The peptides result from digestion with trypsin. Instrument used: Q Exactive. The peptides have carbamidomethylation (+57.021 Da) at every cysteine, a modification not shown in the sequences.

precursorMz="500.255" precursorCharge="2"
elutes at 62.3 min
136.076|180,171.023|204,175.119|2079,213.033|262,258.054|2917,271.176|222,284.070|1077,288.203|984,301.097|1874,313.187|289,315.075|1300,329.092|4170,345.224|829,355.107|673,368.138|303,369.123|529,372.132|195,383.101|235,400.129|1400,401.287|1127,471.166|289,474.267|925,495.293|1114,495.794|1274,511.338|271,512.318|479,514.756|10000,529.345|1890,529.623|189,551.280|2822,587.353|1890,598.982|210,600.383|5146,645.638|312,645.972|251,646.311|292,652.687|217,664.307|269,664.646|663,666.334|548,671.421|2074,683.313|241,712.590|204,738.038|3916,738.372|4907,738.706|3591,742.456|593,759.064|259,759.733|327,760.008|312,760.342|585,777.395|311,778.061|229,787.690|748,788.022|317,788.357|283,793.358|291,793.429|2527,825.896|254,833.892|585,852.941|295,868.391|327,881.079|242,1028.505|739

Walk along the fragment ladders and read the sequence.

The neutral mass is 998.495 Da for the 2+ precursor at m/z 500.255.

In the y series, reading runs from the C-terminus and begins at water plus a proton (19.018):
y1 175.119: +156.101 = R
y2 288.203: +113.084 = L/I
y3 401.287: +113.084 = L/I
y4 529.345: +128.058 = Q
y5 600.383: +71.038 = A
y6 671.421: +71.038 = A
y7 742.456: +71.035 = A
Remaining mass between the last y ion and MH+: 257.05 = residues left unassigned

b ladder, starting at 1.007 for a proton, read from the N-terminus:
b ion 258.054: +257.047 = residues left unassigned
b ion 329.092: +71.038 = A
b ion 400.129: +71.037 = A
b ion 471.166: +71.037 = A

Combined: [gap 257.047]AAAQLLR. These steps give only the mass of each gap. Read L as L or I.

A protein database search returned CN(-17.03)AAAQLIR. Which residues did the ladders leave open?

C(+57.02)N(-17.03) weighs 257.047, for the gap of 257.047.
The peptide's calculated mass is 998.497 Da.

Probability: 0.90
Assignments:
- y1+, 175.119
- b2+, 258.054
- y2-NH3+, 271.176
- y2+, 288.203
- a3+, 301.097
- internal AQL, 313.187
- b3+, 329.092
- a4+, 372.132
- b4-NH3+, 383.101
- b4+, 400.129
- y3+, 401.287
- b5+, 471.166
- y4-H2O+, 511.338
- y4-NH3+, 512.318
- y4+, 529.345
- y5+, 600.383
- y6+, 671.421
- y7+, 742.456